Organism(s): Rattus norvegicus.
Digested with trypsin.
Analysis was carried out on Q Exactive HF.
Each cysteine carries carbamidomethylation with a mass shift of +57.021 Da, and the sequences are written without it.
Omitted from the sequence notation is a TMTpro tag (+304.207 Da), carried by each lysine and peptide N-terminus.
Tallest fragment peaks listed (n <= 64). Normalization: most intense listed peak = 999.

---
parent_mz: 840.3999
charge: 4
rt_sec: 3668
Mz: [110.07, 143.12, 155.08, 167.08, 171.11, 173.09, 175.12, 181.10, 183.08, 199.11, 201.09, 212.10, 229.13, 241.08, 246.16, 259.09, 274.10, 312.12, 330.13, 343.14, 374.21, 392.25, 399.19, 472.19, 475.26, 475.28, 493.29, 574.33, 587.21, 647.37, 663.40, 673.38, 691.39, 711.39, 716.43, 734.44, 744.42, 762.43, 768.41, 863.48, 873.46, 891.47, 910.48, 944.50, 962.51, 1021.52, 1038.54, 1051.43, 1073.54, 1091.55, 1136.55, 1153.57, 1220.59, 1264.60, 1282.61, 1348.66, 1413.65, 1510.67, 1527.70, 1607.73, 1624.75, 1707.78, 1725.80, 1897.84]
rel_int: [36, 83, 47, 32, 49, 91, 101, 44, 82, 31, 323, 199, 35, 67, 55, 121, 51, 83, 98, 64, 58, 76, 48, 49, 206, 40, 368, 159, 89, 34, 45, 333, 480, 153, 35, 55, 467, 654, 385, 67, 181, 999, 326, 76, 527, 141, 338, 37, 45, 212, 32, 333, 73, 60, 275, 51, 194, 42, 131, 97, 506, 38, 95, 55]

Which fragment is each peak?
- y(1), 175.12
- y(2), 246.16
- y(3), 374.21
- y(4), 475.26
- y(5), 574.33
- y(6), 711.39
- y(7), 768.41
- y(9), 910.48
- y(10), 1038.54
- y(11), 1153.57
- y(12), 1282.61
- y(13), 1413.65
- y(14), 1527.70
- y(15), 1624.75
- y(16), 1725.80
- y(18), 1897.84
- b(1), 392.25
- b(2), 493.29
- b(4), 691.39
- b(5), 762.43
- b(6), 891.47
- b(7), 962.51
- b(8), 1091.55
- b(9), 1220.59
- b(11), 1348.66
- y(2)-NH3, 229.13
- y(10)-NH3, 1021.52
- y(11)-NH3, 1136.55
- y(12)-H2O, 1264.60
- y(14)-NH3, 1510.67
- y(15)-NH3, 1607.73
- y(16)-H2O, 1707.78
- b(2)-H2O, 475.28
- b(4)-H2O, 673.38
- b(5)-H2O, 744.42
- b(6)-H2O, 873.46
- b(7)-H2O, 944.50
- b(8)-H2O, 1073.54
- a(4), 663.40
- a(5), 734.44
- a(6), 863.48
- internal GI-CO, 143.12
- internal TA-H2O, 155.08
- internal GI, 171.11
- internal TA, 173.09
- internal TP-H2O, 181.10
- internal AE-H2O, 183.08
- internal TP, 199.11
- internal AE, 201.09
- internal PN, 212.10
- internal EE-H2O, 241.08
- internal EE, 259.09
- internal GDT, 274.10
- internal EAE-H2O, 312.12
- internal EAE, 330.13
- internal PNM, 343.14
- internal PTAE, 399.19
- internal PNME, 472.19
- internal PNMED, 587.21
- immonium H, 110.07

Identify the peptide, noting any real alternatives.
1. STPTAEAEEAGIGDTPNMEDQAAGHVTQAR (99%)

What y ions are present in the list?
y1, y2, y3, y4, y5, y6, y7, y9, y10, y11, y12, y13, y14, y15, y16 and y18.

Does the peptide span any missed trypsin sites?
No.

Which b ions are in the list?
b1, b2, b4, b5, b6, b7, b8, b9 and b11.